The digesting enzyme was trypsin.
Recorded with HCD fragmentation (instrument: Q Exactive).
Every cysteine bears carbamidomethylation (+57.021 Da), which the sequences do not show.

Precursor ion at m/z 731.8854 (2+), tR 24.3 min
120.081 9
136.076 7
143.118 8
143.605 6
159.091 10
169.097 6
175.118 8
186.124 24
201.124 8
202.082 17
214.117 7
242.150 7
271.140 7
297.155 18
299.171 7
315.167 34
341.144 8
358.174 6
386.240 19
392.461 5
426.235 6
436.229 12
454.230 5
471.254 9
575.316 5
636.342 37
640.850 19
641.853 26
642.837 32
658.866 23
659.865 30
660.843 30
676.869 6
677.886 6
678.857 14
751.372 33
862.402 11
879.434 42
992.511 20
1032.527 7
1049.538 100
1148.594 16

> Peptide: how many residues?
The peptide has 13 residues.

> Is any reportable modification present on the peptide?
No, nothing to report.

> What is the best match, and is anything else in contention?
ISNVGLQDSLNFR - almost certain

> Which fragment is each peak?
imm. F (120.081), y1 (175.118), internal-NV-CO (186.124), b2 (201.124), internal-SN (202.082), internal-NV (214.117), internal-LQ (242.150), internal-NVG (271.140), b3-H2O (297.155), internal-GLQ (299.171), b3 (315.167), internal-SNVG (358.174), y3 (436.229), b5-NH3 (454.230), b5 (471.254), y5 (636.342), y6 (751.372), y7-NH3 (862.402), y7 (879.434), y8 (992.511), y9-NH3 (1032.527), y9 (1049.538), y10 (1148.594)